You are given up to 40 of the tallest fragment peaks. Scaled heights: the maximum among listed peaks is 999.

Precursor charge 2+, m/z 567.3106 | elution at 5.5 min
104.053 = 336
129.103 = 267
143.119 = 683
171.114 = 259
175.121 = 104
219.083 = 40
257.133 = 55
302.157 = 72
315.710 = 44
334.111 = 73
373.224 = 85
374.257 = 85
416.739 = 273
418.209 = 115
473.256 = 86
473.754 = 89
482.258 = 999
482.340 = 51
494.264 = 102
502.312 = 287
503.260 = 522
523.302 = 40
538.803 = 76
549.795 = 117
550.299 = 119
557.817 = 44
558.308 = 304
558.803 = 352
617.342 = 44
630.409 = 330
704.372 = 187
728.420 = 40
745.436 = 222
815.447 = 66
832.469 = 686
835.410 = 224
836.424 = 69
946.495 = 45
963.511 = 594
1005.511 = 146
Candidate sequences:
* GIMSDKQARK (confidence 99%)
Modifications: none
Molecular formula: C46H84N16O15S
Mass error: +3.9 ppm
Intensity explained: 78%
Observed mass: 1132.607 Da
Residues whose order the peaks leave open: A8-R9
Fragment matches: 104.053 (imm. M), 129.103 (y1-H2O), 143.119 (a2), 171.114 (b2), 219.083 (int MS), 302.157 (b3), 315.710 (y5++), 334.111 (int MSD), 373.224 (y6++), 374.257 (y3), 416.739 (y7++), 473.256 (y8-H2O++), 473.754 (y8-NH3++), 482.258 (y8++), 494.264 (b9++), 502.312 (y4), 538.803 (y9++), 558.308 (precursor-H2O++), 558.803 (precursor-NH3++), 630.409 (y5), 728.420 (y6-NH3), 745.436 (y6), 815.447 (y7-NH3), 832.469 (y7), 946.495 (y8-NH3), 963.511 (y8)

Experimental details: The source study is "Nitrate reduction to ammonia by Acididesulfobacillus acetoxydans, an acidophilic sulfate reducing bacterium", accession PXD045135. The sample analysed here came from Acididesulfobacillus acetoxydans. Sample details: strain: DSM 29876; material: cells; medium: anoxic basal medium with glycerol and yeast extract; time: mid-exponential phase; treatment: sulfate as electron acceptor (20 mM sulfate). Enzyme used for proteolysis: trypsin. Recorded with HCD fragmentation (instrument: Orbitrap Exploris 480).